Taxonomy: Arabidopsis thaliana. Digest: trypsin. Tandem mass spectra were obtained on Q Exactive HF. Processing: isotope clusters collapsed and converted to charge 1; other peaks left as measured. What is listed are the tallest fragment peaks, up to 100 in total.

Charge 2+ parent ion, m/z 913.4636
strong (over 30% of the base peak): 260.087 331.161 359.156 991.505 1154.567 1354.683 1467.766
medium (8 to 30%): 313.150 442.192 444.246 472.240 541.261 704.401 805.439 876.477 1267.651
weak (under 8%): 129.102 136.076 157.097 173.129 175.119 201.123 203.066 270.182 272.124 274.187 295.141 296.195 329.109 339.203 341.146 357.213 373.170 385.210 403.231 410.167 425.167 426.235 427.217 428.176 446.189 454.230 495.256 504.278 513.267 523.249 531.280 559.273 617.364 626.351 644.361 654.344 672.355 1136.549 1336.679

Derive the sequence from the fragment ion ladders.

Precursor m/z 913.4636 at 2+ works out to 1824.913 Da neutral mass.

Start at 19.018 (water plus a proton) and follow the y series from the C-terminus:
y1 175.119: +156.101 = R
y2 274.187: +99.068 = V
y3 403.231: +129.044 = E
y4 504.278: +101.047 = T
y5 617.364: +113.086 = L/I
y7 805.439: +188.075 = possibly G + M, or S + T (order not shown)
y8 876.477: +71.038 = A
y9 991.505: +115.028 = D
y10 1154.567: +163.062 = Y
y11 1267.651: +113.084 = L/I
y12 1354.683: +87.032 = S
y13 1467.766: +113.083 = L/I
From the last y ion to the intact peptide (MH+): 358.15 = a stretch that the mass alone does not identify

Reading the b ions from the N-terminus, with a proton (1.007) as the start:
b2 203.066: +202.059 = possibly A + M, or D + S (order not shown)
b3 260.087: +57.021 = G
b4 359.156: +99.069 = V
b5 472.240: +113.084 = L/I
b6 559.273: +87.033 = S
b7 672.355: +113.082 = L/I

Sequence with mass gaps: <gap 202.059>GVLSLYDA<gap 188.075>LTEVR. Leu and Ile weigh the same, so both are written L.

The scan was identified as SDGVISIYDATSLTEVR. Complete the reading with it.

- SD: calculated 202.059, observed 202.059
- TS: calculated 188.080, observed 188.075
The peptide's calculated mass is 1824.911 Da.

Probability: 99%
Explained peaks: 129.10 = int(GV-CO), 136.08 = Imm-Y, 157.10 = int(GV), 173.13 = int(IS-CO), 175.12 = y1, 201.12 = int(IS), 203.07 = b2, 260.09 = b3, 270.18 = int(GVI), 272.12 = int(DGV), 274.19 = y2, 331.16 = a4, 341.15 = b4-H2O, 357.21 = int(GVIS), 359.16 = b4, 385.21 = int(DGVI), 403.23 = y3, 444.25 = a5, 454.23 = b5-H2O, 472.24 = b5, 504.28 = y4, 531.28 = a6, 541.26 = b6-H2O, 559.27 = b6, 617.36 = y5, 644.36 = a7, 654.34 = b7-H2O, 672.36 = b7, 805.44 = y7, 876.48 = y8, 991.51 = y9, 1136.55 = y10-H2O, 1154.57 = y10, 1267.65 = y11, 1336.68 = y12-H2O, 1354.68 = y12, 1467.77 = y13